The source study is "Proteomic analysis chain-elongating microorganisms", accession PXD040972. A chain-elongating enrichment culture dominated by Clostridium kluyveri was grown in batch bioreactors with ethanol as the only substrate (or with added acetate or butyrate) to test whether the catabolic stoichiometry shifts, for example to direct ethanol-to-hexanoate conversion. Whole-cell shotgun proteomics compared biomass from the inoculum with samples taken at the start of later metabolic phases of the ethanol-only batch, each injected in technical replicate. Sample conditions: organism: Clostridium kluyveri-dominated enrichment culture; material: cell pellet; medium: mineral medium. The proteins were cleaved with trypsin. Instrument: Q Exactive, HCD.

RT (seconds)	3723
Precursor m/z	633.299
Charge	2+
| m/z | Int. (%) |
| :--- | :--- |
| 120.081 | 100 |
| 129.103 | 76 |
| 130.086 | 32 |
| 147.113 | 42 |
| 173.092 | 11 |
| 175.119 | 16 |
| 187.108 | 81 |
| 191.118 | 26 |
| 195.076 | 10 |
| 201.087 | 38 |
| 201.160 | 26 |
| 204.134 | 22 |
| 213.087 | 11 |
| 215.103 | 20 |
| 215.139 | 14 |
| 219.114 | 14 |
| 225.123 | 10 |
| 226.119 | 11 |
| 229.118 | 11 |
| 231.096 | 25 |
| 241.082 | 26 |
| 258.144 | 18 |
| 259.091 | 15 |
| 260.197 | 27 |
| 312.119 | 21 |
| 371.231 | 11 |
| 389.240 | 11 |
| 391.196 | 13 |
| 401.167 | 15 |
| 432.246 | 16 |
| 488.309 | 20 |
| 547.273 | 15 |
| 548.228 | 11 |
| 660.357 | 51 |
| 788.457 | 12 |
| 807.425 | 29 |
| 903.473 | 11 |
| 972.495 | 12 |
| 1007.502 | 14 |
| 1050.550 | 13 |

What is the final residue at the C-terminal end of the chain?
The residue is lysine (K).

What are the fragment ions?
m/z 147.113: y1
m/z 260.197: y2
m/z 389.240: y3
m/z 488.309: y4
m/z 660.357: y6
m/z 807.425: y7
m/z 1007.502: y9
m/z 259.091: b2
m/z 129.103: y1-18
m/z 130.086: y1-17
m/z 371.231: y3-18
m/z 241.082: b2-18
m/z 312.119: b3-18
m/z 231.096: a2
m/z 173.092: internal-EA-28
m/z 187.108: internal-DV-28
m/z 201.087: internal-EA
m/z 215.103: internal-DV
m/z 229.118: internal-VE
m/z 401.167: internal-GDVE
m/z 120.081: Imm-F

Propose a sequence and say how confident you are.
EEAEFGDVEIK (high)

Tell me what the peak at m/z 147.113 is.
Peak m/z 147.113 -> y1: the last residue (K), charge 1+.

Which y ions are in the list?
y1, y2, y3, y4, y6, y7 and y9.

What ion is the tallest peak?
Ion: Imm-F. m/z: 120.081. Corresponds to the immonium ion of phenylalanine.

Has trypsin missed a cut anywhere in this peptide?
No site was missed.